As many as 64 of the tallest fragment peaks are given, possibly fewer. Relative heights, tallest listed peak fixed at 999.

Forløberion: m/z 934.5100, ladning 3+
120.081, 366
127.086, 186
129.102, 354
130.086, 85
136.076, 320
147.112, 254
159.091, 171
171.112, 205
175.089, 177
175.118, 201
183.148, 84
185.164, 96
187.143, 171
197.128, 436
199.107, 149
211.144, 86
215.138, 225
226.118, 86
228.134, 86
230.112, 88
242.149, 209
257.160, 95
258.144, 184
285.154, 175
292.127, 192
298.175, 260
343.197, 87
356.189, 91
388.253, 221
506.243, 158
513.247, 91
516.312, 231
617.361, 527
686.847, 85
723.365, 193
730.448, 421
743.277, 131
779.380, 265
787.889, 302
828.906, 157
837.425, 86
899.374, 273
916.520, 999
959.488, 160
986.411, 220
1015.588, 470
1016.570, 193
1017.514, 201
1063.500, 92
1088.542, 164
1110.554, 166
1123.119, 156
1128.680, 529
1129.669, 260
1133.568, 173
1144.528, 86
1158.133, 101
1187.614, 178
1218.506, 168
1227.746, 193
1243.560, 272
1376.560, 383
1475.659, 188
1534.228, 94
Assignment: AMNGLAGPLHGLANQEVLVWLTQLQK (good)
PTMs: none | From protein: Citrate synthase, mitochondrial (CS, O75390) | Neutral mass: 2800.508 Da | Residues whose order the peaks leave open: A1-L5, A6-Q15, L24-Q25
Explained peaks:
129.102 → y1-H2O
130.086 → y1-NH3
147.112 → y1
159.091 → immonium W
171.112 → int(GL)
175.089 → a2
183.148 → int(PL-CO)
187.143 → int(LT-CO)
197.128 → int(LT-H2O)
211.144 → int(PL)
215.138 → int(LT)
226.118 → int(AGP)
230.112 → int(TQ)
242.149 → int(QL)
257.160 → y2-H2O
258.144 → y2-NH3
285.154 → int(NGL)
343.197 → int(LTQ)
356.189 → int(NGLA)
388.253 → y3
516.312 → y4
617.361 → y5
723.365 → b15 2+
730.448 → y6
779.380 → b16-NH3 2+
787.889 → b16 2+
828.906 → b17-NH3 2+
837.425 → b17 2+
916.520 → y7
1015.588 → y8
1128.680 → y9
1158.133 → y21 2+
1227.746 → y10

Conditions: Sample: Homo sapiens. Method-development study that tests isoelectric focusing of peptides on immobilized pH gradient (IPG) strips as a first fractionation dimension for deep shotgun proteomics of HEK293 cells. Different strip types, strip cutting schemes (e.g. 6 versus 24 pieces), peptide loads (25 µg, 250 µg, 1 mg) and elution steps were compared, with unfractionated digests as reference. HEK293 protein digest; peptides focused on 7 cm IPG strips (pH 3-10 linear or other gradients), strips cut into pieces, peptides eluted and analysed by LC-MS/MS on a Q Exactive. Ions fragmented via HCD.